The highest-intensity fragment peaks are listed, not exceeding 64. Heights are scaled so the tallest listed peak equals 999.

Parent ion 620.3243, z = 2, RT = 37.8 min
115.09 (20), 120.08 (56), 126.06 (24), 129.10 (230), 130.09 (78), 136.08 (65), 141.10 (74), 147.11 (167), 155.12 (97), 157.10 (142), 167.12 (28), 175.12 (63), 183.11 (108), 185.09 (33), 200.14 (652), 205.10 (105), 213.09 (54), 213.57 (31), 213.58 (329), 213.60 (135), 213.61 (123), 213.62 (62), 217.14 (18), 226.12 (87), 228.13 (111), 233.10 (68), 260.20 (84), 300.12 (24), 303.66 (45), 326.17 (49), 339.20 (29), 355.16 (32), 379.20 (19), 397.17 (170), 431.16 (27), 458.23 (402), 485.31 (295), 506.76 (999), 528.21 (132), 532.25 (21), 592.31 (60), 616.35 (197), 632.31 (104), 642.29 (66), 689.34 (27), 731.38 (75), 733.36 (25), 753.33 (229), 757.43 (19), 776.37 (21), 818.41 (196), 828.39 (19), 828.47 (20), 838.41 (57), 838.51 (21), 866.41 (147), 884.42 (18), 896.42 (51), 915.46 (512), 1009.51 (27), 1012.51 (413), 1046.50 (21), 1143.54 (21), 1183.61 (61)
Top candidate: NIPPSDMPQIK [99%]
Modified residues: none
Formula: C54H90N14O17S
Calculated mass: 1238.6329 Da
Precursor error: +0.9 ppm
Backbone bonds with an ion: 8 of 10
Source protein: Unconventional myosin-Ig (MYO1G, B0I1T2)
Species: Homo sapiens
Observed mass: 1238.634 Da
Peak annotations:
y9²⁺ 506.76
a2 200.14
y8 915.46
y9 1012.51
y8²⁺ 458.23
y4 485.31
y1-H2O 129.10
y5 616.35
y7 818.41
internal-PPSD 397.17
y1 147.11
internal-PS-CO 157.10
internal-PPSDM 528.21
b2 228.13
internal-PQ 226.12
y2 260.20
y1-NH3 130.09
y6 731.38
internal-PS 185.09
internal-PQI 339.20
internal-PSDM 431.16
internal-PSD 300.12

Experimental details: Recorded for this sample: material: SDS-PAGE gel band of immunoprecipitate; treatment: immunoprecipitation with monoclonal antibody; extract: antibody pull-down, in-gel digest. Protein cleavage by trypsin. The fragments were produced by HCD.